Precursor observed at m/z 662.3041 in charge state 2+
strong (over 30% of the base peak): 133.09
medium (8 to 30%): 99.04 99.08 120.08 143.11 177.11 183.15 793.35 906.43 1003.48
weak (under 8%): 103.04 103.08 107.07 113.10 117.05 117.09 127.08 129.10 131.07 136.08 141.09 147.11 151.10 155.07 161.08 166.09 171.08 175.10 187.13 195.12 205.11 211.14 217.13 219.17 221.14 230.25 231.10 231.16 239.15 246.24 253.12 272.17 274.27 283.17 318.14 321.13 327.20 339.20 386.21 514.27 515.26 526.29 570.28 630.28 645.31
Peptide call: (+42.01)-MFPLYDENPR
Probability: 0.99
Molecular formula: C60H86N14O18S; Error: -2.2 ppm; Share of listed intensity explained: 24%; Backbone bonds with an ion: 7 of 9; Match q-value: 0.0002; Organism: Candidatus Nitrosocaldus; Observed mass: 1322.594 Da; Stretches of unproven order: M1-F2, P9-R10
Matched peaks:
120.08,imm. F
136.08,imm. Y
272.17,y_2
321.13,b_2
386.21,y_3
515.26,y_4
630.28,y_5
793.35,y_6
906.43,y_7
1003.48,y_8

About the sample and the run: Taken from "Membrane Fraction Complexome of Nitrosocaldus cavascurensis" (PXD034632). Organism of origin: Candidatus Nitrosocaldus cavascurensis. Recorded for this sample: material: cell membrane fraction; medium: freshwater medium with 1 mM ammonium chloride and 1 mM pyruvate; setting: bioreactor batch culture at 68 °C, pH 7.0; extract: n-dodecyl-beta-D-maltoside solubilized membrane proteins, blue-native PAGE gel bands. Proteins were digested with trypsin. Which instrument? Q Exactive HF. Fragment m/z values are singly charged equivalents where a charge could be assigned, and as recorded otherwise.